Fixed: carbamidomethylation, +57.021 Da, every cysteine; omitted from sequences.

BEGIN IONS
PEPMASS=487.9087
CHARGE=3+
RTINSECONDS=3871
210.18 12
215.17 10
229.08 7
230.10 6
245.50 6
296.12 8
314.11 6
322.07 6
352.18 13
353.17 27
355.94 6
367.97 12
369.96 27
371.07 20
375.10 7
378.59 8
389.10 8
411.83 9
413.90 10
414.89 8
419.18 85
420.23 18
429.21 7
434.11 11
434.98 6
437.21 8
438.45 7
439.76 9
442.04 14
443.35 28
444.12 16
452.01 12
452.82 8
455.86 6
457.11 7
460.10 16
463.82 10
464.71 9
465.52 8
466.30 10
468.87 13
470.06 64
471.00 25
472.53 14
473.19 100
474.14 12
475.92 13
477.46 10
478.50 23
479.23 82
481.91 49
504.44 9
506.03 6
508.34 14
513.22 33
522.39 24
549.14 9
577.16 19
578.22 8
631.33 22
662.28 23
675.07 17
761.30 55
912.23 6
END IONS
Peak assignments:
- y3, 419.18
- parent-18^3+, 481.91
- y9^2+, 513.22
- b8^2+, 443.35
- b10^2+, 522.39
- y11^2+, 631.33
- y5, 577.16
- y3 M+1, 420.23
- y12^2+, 675.07
- y3^2+ or b4-18^2+, 210.18
- y8^2+, 439.76
- b7^2+, 378.59
- b4, 437.21
- y5 M+1, 578.22
- y2, 322.07
Peptide call: LSVHFGDESAPFR
Chance of being right: 99%
Modifications: none | Formula: C66H96N18O20 | Theoretical neutral mass: 1460.7048 Da | Share of listed intensity explained: 30% | Backbone bonds with an ion: 8 of 12 | Protein: Dipeptide transport ATP-binding protein DppD (dppD, P0AAG1) | Organism: Escherichia coli | Stretches of unproven order: V3-H4, G6-D7, S9-A10, F12-R13

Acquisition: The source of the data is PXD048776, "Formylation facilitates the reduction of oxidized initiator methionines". The material is from Escherichia coli. For digestion, trypsin was used. Peptide fragmentation: CID. The fragment scans are low resolution (about ±0.5 m/z).